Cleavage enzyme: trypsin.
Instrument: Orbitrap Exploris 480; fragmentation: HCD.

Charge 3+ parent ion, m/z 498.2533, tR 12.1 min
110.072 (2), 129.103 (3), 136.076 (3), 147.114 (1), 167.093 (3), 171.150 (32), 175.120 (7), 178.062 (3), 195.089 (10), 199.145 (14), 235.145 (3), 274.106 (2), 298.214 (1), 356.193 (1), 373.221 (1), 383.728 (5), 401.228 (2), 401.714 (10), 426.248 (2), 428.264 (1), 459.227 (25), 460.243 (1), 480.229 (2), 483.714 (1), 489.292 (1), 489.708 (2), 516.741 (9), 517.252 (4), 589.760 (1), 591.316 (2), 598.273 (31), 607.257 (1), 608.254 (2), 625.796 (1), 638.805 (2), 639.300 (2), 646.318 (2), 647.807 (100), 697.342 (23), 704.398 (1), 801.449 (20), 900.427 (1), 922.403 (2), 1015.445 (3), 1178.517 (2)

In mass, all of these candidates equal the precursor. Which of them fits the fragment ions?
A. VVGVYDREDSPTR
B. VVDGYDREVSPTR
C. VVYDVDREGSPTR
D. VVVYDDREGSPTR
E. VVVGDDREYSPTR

Candidate D: VVVYDDREGSPTR. Tally of matched b and y ions: 7 for A, 7 for B, 10 for C, 12 for D and 9 for E.

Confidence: 99%
Ions assigned:
| m/z | ion |
|---|---|
| 647.807 | y11 2+ |
| 171.150 | a2 |
| 598.273 | y10 2+ |
| 459.227 | y8 2+ |
| 697.342 | y12 2+ |
| 199.145 | b2 |
| 401.714 | y7 2+ |
| 516.741 | y9 2+ |
| 175.120 | y1 |
| 517.252 | b9 2+ |
| 136.076 | immonium Y |
| 1015.445 | y9-NH3 |
| 274.106 | internal-EGS |
| 639.300 | y11-NH3 2+ |
| 638.805 | y11-H2O 2+ |
| 646.318 | y6 |
| 480.229 | b8-NH3 2+ |
| 1178.517 | y10-NH3 |
| 373.221 | y3 |
| 589.760 | y10-NH3 2+ |
| 900.427 | y8-NH3 |
| 356.193 | y3-NH3 |
| 298.214 | b3 |